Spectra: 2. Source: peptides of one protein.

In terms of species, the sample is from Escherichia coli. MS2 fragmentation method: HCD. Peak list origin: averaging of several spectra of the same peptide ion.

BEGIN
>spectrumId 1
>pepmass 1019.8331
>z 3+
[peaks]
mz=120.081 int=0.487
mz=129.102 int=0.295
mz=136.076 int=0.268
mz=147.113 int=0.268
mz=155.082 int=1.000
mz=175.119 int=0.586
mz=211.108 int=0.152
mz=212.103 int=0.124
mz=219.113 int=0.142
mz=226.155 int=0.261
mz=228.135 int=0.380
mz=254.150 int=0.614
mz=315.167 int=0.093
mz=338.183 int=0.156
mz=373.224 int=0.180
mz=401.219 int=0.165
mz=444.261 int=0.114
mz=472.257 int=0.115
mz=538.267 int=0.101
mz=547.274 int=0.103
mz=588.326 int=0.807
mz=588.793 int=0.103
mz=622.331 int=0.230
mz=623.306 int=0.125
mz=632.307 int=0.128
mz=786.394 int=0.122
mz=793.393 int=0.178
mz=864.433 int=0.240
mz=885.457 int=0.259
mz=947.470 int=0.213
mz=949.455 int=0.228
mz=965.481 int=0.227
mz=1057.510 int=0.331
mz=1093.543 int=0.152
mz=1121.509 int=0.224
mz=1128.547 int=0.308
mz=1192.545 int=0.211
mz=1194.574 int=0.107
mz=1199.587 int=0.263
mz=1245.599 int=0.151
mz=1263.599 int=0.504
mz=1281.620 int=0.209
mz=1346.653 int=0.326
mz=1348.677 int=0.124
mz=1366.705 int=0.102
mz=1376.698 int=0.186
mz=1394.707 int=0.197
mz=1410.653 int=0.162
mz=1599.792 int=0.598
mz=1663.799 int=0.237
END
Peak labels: 120.08 (imm(F)); 136.08 (imm(Y)); 155.08 (internal-PG); 175.12 (y(1)+); 211.11 (b(2)-NH3+); 219.11 (internal-FA); 228.14 (b(2)+); 254.15 (internal-PGV); 315.17 (b(3)+); 338.18 (y(2)+); 401.22 (internal-PGVF); 472.26 (internal-PGVFA); 538.27 (b(11)-H2O++); 547.27 (b(11)++); 588.33 (y(4)+); 588.79 (b(12)-H2O++); 622.33 (b(6)+); 786.39 (y(6)-CH4SO+); 793.39 (b(8)+); 864.43 (b(9)+); 885.46 (y(7)-CH4SO+); 947.47 (b(10)-H2O+); 949.46 (y(7)+); 965.48 (b(10)+); 1057.51 (y(9)-CH4SO+); 1093.54 (b(11)+); 1121.51 (y(9)+); 1128.55 (y(10)-CH4SO+); 1192.55 (y(10)+); 1199.59 (y(11)-CH4SO+); 1281.62 (b(13)+); 1346.65 (y(12)-CH4SO+); 1366.71 (a(14)+); 1376.70 (b(14)-H2O+); 1394.71 (b(14)+); 1410.65 (y(12)+); 1599.79 (y(15)-CH4SO+); 1663.80 (y(15)+)
Possible peptides:
1) VQSGIHGNATQTSIPGVFAAGDVM(+15.99)DHIYR (0.99)

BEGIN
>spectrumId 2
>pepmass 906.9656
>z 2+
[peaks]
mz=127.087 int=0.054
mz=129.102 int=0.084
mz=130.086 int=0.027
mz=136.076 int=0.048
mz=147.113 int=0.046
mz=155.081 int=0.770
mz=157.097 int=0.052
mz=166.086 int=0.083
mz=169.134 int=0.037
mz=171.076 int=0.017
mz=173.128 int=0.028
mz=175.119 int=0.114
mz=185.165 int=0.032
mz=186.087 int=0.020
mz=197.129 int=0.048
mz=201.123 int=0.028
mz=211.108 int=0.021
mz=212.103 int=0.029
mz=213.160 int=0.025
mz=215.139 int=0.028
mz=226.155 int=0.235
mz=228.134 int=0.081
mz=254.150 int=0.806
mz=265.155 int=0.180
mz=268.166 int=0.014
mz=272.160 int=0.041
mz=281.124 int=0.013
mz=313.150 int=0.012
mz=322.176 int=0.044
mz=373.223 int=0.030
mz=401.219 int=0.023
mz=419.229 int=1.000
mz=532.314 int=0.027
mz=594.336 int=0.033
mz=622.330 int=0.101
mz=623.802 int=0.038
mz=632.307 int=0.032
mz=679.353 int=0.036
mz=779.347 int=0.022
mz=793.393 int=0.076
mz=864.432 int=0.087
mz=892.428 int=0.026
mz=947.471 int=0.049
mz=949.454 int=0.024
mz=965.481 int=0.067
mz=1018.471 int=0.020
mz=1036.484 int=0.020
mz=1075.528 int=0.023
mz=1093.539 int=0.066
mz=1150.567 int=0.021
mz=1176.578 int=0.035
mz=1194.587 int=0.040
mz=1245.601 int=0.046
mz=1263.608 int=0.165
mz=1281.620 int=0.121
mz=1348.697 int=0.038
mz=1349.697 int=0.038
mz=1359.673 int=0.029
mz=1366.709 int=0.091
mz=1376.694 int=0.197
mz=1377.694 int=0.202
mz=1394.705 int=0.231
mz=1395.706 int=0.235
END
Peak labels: 127.09 (internal-PG-CO); 129.10 (internal-GV-CO); 155.08 (internal-PG); 157.10 (internal-GV); 166.09 (y(1)+); 173.13 (internal-SI-CO); 186.09 (internal-NA); 201.12 (internal-SI); 211.11 (b(2)-NH3+); 228.13 (b(2)+); 254.15 (internal-PGV); 265.16 (y(2)+); 268.17 (internal-IPG); 322.18 (y(3)+); 401.22 (y(4)-H2O+); 419.23 (y(4)+); 532.31 (y(5)+); 594.34 (a(6)+); 622.33 (b(6)+); 632.31 (b(13)-H2O++); 679.35 (b(7)+); 793.39 (b(8)+); 864.43 (b(9)+); 947.47 (b(10)-H2O+); 965.48 (b(10)+); 1075.53 (b(11)-H2O+); 1093.54 (b(11)+); 1176.58 (b(12)-H2O+); 1194.59 (b(12)+); 1263.61 (b(13)-H2O+); 1281.62 (b(13)+); 1366.71 (a(14)+); 1376.69 (b(14)-H2O+); 1377.69 (b(14)-H2O+ isotope); 1394.71 (b(14)+); 1395.71 (b(14)+ isotope)
Possible peptides:
1) VQSGIHGNATQTSIPGVF (0.99)

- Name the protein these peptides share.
  Thioredoxin reductase (trxB, P0A9P4).

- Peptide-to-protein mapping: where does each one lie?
  VQSGIHGNATQTSIPGVF (266-283), VQSGIHGNATQTSIPGVFAAGDVMDHIYR (266-294).

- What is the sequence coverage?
  Out of 321 residues, 29; that is 9%.